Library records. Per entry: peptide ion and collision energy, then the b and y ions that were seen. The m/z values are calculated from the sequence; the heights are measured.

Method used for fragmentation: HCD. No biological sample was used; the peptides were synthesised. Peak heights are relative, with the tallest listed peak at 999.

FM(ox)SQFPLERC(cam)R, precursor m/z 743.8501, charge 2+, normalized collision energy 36
175.119, 999 y1; 295.111, 484 b2; 415.719, 575 y6(2+); 489.253, 575 y7(2+); 491.251, 605 y3
553.282, 212 y8(2+); 596.798, 908 y9(2+); 830.430, 939 y6; 1192.589, 151 y9

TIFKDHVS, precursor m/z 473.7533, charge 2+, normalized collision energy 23
205.118, 80 y2; 215.139, 370 b2; 342.177, 20 y3; 362.207, 20 b3; 366.687, 180 y6(2+)
371.698, 150 b6(2+); 421.232, 420 b7(2+); 423.229, 60 y7(2+); 457.204, 50 y4; 585.299, 80 y5
732.367, 999 y6; 742.388, 390 b6; 845.452, 10 y7

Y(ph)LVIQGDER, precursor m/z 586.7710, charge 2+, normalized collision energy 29
175.119, 60 y1; 304.162, 230 y2; 357.121, 589 b2; 456.189, 380 b3; 476.210, 340 y4
569.273, 80 b4; 604.269, 739 y5; 697.332, 30 b5; 717.353, 999 y6; 816.421, 529 y7
929.505, 40 y8

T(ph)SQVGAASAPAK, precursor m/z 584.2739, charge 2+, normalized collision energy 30
147.113, 150 y1; 218.150, 40 y2; 315.203, 619 y3; 386.240, 110 y4; 397.112, 90 b3
450.251, 50 y10(2+); 473.272, 130 y5; 496.180, 20 b4; 544.309, 230 y6; 615.346, 140 y7
672.367, 999 y8; 771.436, 919 y9; 899.495, 40 y10; 986.527, 160 y11

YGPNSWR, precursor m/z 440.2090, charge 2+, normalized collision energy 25
175.119, 30 y1; 221.092, 120 b2; 330.167, 999 y5(2+); 358.677, 200 y6(2+); 361.198, 40 y2
432.188, 20 b4; 448.230, 110 y3; 562.273, 140 y4; 659.326, 330 y5; 716.347, 450 y6

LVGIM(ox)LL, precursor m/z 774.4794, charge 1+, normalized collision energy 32
213.160, 340 b2; 245.186, 60 y2; 270.181, 929 b3; 383.265, 370 b4; 392.221, 999 y3
505.305, 60 y4; 530.301, 629 b5; 562.327, 60 y5; 643.385, 190 b6; 661.395, 80 y6